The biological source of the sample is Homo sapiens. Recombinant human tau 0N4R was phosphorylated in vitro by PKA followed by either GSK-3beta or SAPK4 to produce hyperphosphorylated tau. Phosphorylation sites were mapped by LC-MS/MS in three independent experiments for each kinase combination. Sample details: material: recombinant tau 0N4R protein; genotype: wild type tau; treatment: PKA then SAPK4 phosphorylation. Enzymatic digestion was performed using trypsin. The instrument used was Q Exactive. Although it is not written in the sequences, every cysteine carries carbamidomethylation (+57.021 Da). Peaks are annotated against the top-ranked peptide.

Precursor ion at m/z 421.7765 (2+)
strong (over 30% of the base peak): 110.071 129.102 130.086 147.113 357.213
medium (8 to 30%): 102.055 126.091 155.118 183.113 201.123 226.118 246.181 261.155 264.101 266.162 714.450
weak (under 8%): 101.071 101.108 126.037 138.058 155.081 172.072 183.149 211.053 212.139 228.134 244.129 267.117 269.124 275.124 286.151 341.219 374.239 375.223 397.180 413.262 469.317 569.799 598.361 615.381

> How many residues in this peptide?
It contains 7 residues.

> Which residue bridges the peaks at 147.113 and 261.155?
The two peaks differ by 114.042; this matches asparagine (N), residue mass 114.043.

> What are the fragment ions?
147.113 (y1) | 261.155 (y2) | 374.239 (y3) | 615.381 (y5) | 714.450 (y6) | 469.317 (b4) | 129.102 (y1-H2O) | 130.086 (y1-NH3) | 244.129 (y2-NH3) | 357.213 (y3-NH3) | 598.361 (y5-NH3) | 101.108 (a1) | 413.262 (precursor-NH3 2+) | 341.219 (int VQI) | 101.071 (imm Q)

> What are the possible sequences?
KVQIINK
Estimated probability: 0.99
Other contenders: none